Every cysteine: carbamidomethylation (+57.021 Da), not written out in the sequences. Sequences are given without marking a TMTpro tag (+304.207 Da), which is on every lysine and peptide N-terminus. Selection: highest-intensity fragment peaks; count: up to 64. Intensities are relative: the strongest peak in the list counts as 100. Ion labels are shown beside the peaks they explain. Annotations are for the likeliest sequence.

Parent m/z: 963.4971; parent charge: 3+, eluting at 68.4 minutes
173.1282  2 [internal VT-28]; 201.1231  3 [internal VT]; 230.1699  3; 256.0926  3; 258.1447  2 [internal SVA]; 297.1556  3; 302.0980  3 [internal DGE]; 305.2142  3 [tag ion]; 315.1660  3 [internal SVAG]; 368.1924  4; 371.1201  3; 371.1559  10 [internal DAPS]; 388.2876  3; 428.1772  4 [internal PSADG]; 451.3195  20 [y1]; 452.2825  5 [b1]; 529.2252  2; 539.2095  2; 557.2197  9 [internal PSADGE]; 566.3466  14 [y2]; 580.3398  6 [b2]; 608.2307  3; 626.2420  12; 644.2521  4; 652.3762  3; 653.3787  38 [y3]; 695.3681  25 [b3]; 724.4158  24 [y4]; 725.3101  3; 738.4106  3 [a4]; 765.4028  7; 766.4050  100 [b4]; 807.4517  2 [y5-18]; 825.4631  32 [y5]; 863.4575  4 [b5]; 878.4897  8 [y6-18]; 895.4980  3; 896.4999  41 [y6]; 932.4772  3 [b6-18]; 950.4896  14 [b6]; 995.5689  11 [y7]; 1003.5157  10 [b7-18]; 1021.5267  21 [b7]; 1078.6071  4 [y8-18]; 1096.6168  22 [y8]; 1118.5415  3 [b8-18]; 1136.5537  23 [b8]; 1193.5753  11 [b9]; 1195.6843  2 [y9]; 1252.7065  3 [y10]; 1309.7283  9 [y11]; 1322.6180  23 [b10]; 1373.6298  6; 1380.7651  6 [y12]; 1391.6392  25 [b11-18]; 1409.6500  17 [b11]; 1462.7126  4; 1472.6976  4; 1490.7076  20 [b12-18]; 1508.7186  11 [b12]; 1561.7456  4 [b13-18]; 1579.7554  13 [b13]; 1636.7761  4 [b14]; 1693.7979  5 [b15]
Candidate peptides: {"FQDAPSADGESVAGGVTVATASDK": "high"}
Modifications: only the fixed ones
Elemental formula: C111[13C]14H200N28[15N]4O45
Error: -0.1 ppm
Bond coverage: 23 of 23
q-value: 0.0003
Protein match: Calpastatin (Cast, P27321)
Residues: 138-161
Organism: Rattus norvegicus
Measured neutral mass: 2887.469 Da
Stretches of unproven order: none

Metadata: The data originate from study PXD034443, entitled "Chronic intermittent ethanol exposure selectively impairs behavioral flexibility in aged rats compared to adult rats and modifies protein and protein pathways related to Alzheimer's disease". Source organism: Rattus norvegicus. Experimental condition: material: hippocampus; time: young adult (8 weeks old at start); tmt mix: ethanol gavage and water gavage rats; fraction: 18. Digestion protease: trypsin. MS instrument: Q Exactive HF.